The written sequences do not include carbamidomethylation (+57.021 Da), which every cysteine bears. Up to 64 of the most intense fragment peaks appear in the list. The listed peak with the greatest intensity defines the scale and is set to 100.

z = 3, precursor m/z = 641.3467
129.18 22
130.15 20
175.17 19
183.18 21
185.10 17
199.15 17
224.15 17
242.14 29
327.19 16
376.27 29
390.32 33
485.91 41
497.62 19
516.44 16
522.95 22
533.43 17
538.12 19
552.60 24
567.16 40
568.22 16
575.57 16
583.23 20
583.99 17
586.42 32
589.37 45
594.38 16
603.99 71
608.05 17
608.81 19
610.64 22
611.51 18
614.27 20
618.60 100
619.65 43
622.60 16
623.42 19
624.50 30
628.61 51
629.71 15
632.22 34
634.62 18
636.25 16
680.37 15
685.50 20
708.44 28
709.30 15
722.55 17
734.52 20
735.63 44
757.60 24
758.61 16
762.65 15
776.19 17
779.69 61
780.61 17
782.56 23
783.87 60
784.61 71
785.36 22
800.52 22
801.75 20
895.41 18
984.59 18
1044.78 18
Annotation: {"586.42": "y5", "685.50": "y6 +V", "800.52": "y7 +D", "522.95": "y9++ +DE", "628.61": "y11++ +LV", "589.37": "y15+++", "390.32": "b7++", "497.62": "b9++ +VD", "129.18": "a2 or y1-H2O", "782.56": "b14++ or y7-H2O"}
Suggested sequence: VGKDHELVDEDVVQIVK (0.99)
PTMs: none; Chemical formula: C84H140N22O29; Error: +1.4 ppm; Explained intensity: 17%; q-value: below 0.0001; Species: Toxoplasma gondii

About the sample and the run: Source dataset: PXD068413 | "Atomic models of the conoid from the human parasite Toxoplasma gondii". Taxonomy: Toxoplasma gondii. Peptides were produced with trypsin as the protease. Spectrometer: Orbitrap Eclipse. Expect fragment mass errors of up to 0.5 m/z.